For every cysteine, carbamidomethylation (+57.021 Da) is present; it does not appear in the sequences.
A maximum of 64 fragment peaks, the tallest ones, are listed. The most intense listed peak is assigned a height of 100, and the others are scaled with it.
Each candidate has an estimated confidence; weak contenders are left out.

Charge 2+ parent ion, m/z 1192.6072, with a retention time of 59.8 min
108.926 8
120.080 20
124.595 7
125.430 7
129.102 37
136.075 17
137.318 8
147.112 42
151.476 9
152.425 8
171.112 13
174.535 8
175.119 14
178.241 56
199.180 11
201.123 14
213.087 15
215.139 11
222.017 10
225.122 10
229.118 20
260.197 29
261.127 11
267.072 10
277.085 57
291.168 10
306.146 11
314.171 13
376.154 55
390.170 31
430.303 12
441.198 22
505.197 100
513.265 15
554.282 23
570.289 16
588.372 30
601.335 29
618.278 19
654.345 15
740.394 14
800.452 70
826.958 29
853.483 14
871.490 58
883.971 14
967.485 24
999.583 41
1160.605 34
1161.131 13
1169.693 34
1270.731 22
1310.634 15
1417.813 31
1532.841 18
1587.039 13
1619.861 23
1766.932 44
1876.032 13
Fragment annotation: {"147.112": "y(1) +K", "260.197": "y(2) +L", "430.303": "y(4) +GL", "588.372": "y(6) +AS", "800.452": "y(8) +PD", "871.490": "y(9) +A", "999.583": "y(10) +K", "1169.693": "y(12) +GL", "1270.731": "y(13) +T", "1417.813": "y(14) +F", "1532.841": "y(15) +D", "1619.861": "y(16) +S", "1766.932": "y(17) +F", "883.971": "y(17) 2+", "229.118": "b(2) +DL", "376.154": "b(3) +M[+15.9949]", "505.197": "b(4) +E", "618.278": "b(5) +I", "129.102": "y(1)-H2O", "853.483": "y(9)-H2O", "441.198": "b(4)-CH4SO", "554.282": "b(5)-CH4SO", "201.123": "a(2)", "1160.605": "precursor-CH4SO 2+", "171.112": "internal GL", "213.087": "internal PD", "261.127": "internal LM[+15.9949]", "277.085": "internal M[+15.9949]E", "306.146": "internal FTG", "390.170": "internal LM[+15.9949]E", "120.080": "imm(F)"}
Candidates, best first:
* DLM[+15.9949]EIFSDFTGLKAPDASGLLK - 0.99
PTMs: oxidation on M3 | Molecular formula: C107H170N24O35S | Monoisotopic mass: 2383.1981 Da | Bonds covered: 16 of 21 | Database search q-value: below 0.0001 | Measured neutral mass: 2383.200 Da | Residues the ladder does not order: D1-L2, G11-L12, P15-D16, A17-S18, G19-L20

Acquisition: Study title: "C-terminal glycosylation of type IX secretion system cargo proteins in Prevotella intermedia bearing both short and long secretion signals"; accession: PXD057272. The material is from Prevotella intermedia ATCC 25611 = DSM 20706. Sample conditions: strain: ATCC 25611; medium: brain-heart infusion and tryptic soy broth with hemin, vitamin K and cysteine; time: 24 h growth. Protease used: trypsin. Which instrument? Orbitrap Fusion Lumos.